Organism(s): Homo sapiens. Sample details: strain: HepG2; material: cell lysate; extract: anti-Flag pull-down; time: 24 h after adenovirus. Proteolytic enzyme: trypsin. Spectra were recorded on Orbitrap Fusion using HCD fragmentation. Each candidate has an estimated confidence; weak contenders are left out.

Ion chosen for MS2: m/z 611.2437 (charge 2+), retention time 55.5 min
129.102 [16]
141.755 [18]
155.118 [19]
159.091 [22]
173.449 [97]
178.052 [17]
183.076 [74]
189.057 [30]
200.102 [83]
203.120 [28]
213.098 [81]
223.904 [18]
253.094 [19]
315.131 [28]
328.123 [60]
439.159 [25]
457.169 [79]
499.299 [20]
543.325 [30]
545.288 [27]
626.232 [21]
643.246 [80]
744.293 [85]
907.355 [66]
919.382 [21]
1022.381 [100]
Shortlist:
  AQDYTWEDHG [99%]
Modified residues: none | Theoretical neutral mass: 1220.4734 Da | Precursor mass error: -0.5 ppm | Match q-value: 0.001 | Neutral mass: 1220.473 Da | Residues whose order the peaks leave open: A1-Q2, H9-G10
Fragment ions: 159.091: W immonium | 183.076: b2-17 | 200.102: b2 | 213.098: y2 | 253.094: int(DH) | 315.131: b3 | 328.123: y3 | 439.159: y4-18 | 457.169: y4 | 643.246: y5 | 744.293: y6 | 907.355: y7 | 1022.381: y8